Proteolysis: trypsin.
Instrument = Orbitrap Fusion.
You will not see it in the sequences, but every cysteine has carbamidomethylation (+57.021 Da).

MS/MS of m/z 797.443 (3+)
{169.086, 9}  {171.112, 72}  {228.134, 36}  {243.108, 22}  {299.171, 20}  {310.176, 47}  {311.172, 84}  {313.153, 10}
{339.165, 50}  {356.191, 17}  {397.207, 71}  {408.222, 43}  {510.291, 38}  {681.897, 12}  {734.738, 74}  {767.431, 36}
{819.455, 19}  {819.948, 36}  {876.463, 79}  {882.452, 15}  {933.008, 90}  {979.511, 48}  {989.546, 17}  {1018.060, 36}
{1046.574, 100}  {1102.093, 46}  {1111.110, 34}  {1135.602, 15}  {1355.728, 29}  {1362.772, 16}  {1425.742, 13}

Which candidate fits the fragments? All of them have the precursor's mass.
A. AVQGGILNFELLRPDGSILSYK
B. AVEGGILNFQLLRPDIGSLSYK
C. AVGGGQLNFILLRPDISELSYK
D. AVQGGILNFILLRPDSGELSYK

A: AVQGGILNFELLRPDGSILSYK. Looking at matched b and y ions, we get 16 for A, 9 for B, 5 for C and 12 for D.

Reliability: high
Fragment matches:
- 1046.574: y19++
- 933.008: y16++
- 876.463: y15++
- 171.112: b2
- 397.207: y3
- 339.165: b4-NH3
- 979.511: y9
- 310.176: y2
- 1102.093: y20-NH3++
- 510.291: y4
- 1018.060: y18++
- 228.134: internal VQ
- 767.431: y7
- 243.108: internal QGG
- 299.171: b3
- 819.455: y14++
- 989.546: y17++
- 356.191: b4
- 1135.602: y10
- 882.452: y8